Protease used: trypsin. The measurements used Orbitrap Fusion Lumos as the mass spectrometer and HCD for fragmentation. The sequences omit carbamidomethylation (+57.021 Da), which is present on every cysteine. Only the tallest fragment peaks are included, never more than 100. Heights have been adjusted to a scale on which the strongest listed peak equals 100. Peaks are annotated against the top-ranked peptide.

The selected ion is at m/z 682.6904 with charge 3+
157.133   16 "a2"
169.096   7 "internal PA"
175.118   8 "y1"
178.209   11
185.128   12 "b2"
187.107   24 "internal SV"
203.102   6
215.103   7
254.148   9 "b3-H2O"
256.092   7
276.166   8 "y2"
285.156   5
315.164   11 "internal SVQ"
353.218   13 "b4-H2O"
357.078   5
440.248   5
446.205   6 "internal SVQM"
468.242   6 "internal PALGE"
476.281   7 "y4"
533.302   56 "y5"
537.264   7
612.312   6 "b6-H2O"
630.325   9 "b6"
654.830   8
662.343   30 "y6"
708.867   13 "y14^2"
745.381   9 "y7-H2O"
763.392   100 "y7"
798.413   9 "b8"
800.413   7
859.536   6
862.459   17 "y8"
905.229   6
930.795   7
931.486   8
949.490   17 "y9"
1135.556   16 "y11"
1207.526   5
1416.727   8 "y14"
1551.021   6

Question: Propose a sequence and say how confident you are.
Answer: AISVQMPALGESVTEGTVTR - 0.99

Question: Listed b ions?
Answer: b2, b6 and b8.

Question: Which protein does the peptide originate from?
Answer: Dihydrolipoamide acetyltransferase component of pyruvate dehydrogenase complex (sucB, I7GD73), residues 2 to 21.

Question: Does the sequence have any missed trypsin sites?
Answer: Zero missed sites.